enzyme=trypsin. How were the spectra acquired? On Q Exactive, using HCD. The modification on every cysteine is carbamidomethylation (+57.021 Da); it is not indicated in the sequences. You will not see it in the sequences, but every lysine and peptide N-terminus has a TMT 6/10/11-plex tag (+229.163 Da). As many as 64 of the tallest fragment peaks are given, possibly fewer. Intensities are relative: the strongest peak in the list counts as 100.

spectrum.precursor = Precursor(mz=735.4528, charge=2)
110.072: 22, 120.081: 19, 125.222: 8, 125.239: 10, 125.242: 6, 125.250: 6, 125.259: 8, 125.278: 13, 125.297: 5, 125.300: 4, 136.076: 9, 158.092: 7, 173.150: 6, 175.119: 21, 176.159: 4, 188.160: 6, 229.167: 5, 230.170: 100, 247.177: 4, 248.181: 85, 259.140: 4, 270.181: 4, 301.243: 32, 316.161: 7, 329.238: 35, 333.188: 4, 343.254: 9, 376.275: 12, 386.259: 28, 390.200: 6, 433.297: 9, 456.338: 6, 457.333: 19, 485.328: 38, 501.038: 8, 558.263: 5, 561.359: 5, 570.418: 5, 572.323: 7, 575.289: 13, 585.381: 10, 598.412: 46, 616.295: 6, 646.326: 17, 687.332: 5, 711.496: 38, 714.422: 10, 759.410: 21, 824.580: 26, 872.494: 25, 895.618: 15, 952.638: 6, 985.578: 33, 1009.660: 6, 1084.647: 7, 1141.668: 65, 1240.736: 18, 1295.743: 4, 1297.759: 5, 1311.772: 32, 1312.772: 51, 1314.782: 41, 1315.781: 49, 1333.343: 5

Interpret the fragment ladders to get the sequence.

The precursor appears at m/z 735.4528 with charge 2+; its neutral mass is 1468.891 Da.

y series, reading in from the C-terminus, initial value water plus a proton (19.018):
y1 175.119: +156.101 = R
y3 333.188: +158.069 = a mass that would fit A + S, or G + T
y? 575.289: +242.101 = a mass that would fit N + Q
y? 646.326: +71.037 = A
y? 759.410: +113.084 = L/I
y? 872.494: +113.084 = L/I
y? 985.578: +113.084 = L/I
y? 1084.647: +99.069 = V
y? 1141.668: +57.021 = G
MH+ exceeds the last y ion by 328.23, corresponding to V with the terminal +229.16

Stepping through the b ions from the N-terminus, beginning from a proton (1.007):
b1 329.238: +328.231 = V with the terminal +229.16
b2 386.259: +57.021 = G
b3 485.328: +99.069 = V
b4 598.412: +113.084 = L/I
b5 711.496: +113.084 = L/I
b6 824.580: +113.084 = L/I
b7 895.618: +71.038 = A
b8 952.638: +57.020 = G
b9 1009.660: +57.022 = G

b 1009.660 plus y 333.188 differs from the neutral mass plus two protons by 128.06 = Q

Sequence with mass gaps: VGVLLLAGGQ[158.069 Da]R. I and L are not distinguished.

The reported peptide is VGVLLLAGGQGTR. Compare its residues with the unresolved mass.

- GT: calculated 158.069, observed 158.069
The whole peptide comes to 1468.893 Da, against 1468.891 measured.

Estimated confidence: firm, 99%
Annotated peaks: y1-NH3+ at 158.092; y1+ at 175.119; intact tag at 230.170; y2-NH3+ at 259.140; int. GVL at 270.181; a1+ at 301.243; y3-NH3+ at 316.161; b1+ at 329.238; y3+ at 333.188; b2+ at 386.259; a3+ at 457.333; b3+ at 485.328; y6-NH3+ at 558.263; a4+ at 570.418; y6+ at 575.289; b4+ at 598.412; y7+ at 646.326; b5+ at 711.496; y8+ at 759.410; b6+ at 824.580; y9+ at 872.494; b7+ at 895.618; b8+ at 952.638; y10+ at 985.578; b9+ at 1009.660; y11+ at 1084.647; y12+ at 1141.668